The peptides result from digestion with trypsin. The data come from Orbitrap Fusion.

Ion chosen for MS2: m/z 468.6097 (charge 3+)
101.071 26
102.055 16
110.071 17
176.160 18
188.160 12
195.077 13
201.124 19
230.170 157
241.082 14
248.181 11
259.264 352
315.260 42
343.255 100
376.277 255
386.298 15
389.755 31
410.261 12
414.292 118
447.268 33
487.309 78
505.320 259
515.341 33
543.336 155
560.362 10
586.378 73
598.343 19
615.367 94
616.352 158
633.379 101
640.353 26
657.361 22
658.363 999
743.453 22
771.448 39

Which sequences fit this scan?
(+229.16)-LAEDIQEK(+229.16) 99%

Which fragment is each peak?
101.07 Imm-Q; 102.06 Imm-E; 230.17 cleaved tag; 315.26 a1; 343.26 b1; 376.28 y1; 386.30 a2; 414.29 b2; 487.31 y2-H2O; 505.32 y2; 515.34 a3; 543.34 b3; 615.37 y3-H2O; 616.35 y3-NH3; 633.38 y3; 640.35 b4-H2O; 658.36 b4; 743.45 a5; 771.45 b5

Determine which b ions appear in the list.
b1, b2, b3, b4 and b5.

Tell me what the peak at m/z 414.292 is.
The ion at m/z 414.292 is b2, corresponding to the first 2 residues (LA), charge 1+.

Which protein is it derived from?
UPF0478 protein YtxG (ytxG, P40779), residues 65 to 72.

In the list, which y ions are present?
y1, y2 and y3.